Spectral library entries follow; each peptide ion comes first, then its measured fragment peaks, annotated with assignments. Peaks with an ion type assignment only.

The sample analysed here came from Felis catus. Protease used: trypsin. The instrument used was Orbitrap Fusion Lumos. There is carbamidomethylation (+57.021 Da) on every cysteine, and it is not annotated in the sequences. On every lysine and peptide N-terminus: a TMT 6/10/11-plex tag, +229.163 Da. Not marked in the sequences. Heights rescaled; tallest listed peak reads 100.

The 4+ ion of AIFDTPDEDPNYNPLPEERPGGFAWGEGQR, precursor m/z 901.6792
1233.578	29 b9+
1186.061	10 y21++
1178.048	7 y21-NH3++ isotope
1177.536	3 y21-NH3++
1161.540	14 y11+
1143.522	8 y11-H2O+
1138.032	10 y20++ isotope
1137.534	4 y20++
1118.562	7 b8+
1080.515	7 y19++
999.483	30 y18++ isotope
998.982	13 y18++
989.512	10 b7+
942.462	100 y17++ isotope
941.960	63 y17++
933.454	7 y17-NH3++
893.433	5 y16++
837.394	40 y15++ isotope
836.892	34 y15++
828.380	4 y15-NH3++
777.432	35 b5+
759.424	5 b5-H2O+
732.336	4 y6+
724.347	10 y13++ isotope
723.848	10 y13++
676.384	54 b4+
659.324	6 y12++
561.358	9 b3+
546.261	4 y5+
489.207	4 internal PNYN
457.155	16 internal PDED
414.290	13 b2+
386.296	4 a2+
375.165	5 internal PNY
360.198	11 y3+
342.128	5 internal PDE
301.206	10 b1+
278.112	5 internal NY
273.211	5 a1+
230.169	8 whole tag
227.102	4 internal PE
213.086	9 internal PD
212.102	21 internal PN
185.091	4 internal PD-CO
175.118	10 y1+
136.075	10 imm. Y
120.080	4 imm. F
Probability: 0.99

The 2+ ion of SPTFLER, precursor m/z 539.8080
904.490	39 b6+
876.497	8 a6+
775.451	42 b5+
762.410	50 y6+
747.456	9 a5+
745.385	7 y6-NH3+
662.369	61 b4+
644.357	8 b4-H2O+
634.372	14 a4+
564.312	5 y4+
530.801	21 precursor-H2O++
515.301	24 b3+
317.201	36 b1+
289.207	10 a1+
287.134	8 y2-NH3+
230.170	64 whole tag
175.118	100 y1+
158.092	9 y1-NH3+
120.080	21 imm. F
112.087	7 imm. R-NH3
102.055	9 imm. E
Probability: 0.90

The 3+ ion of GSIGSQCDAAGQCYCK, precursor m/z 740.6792
1176.545	42 b10+
1115.512	21 y7+
1105.505	28 b9+
1044.477	59 y6+
1034.474	69 b8+
970.433	15 y5-NH3+
859.396	70 y4+
759.417	89 b6+
731.426	19 a6+
699.368	86 y3+
631.360	42 b5+
613.349	20 b5-H2O+
544.328	52 b4+
536.305	100 y2+
487.305	25 b3+
376.275	58 y1+
374.222	14 b2+
347.101	21 internal CDA
346.119	21 internal GQC
276.064	24 internal CD
257.124	12 internal AGQ
230.169	79 whole tag
186.087	15 internal GQ
136.075	9 imm. Y
133.042	25 imm. C(cam)
Probability: 0.99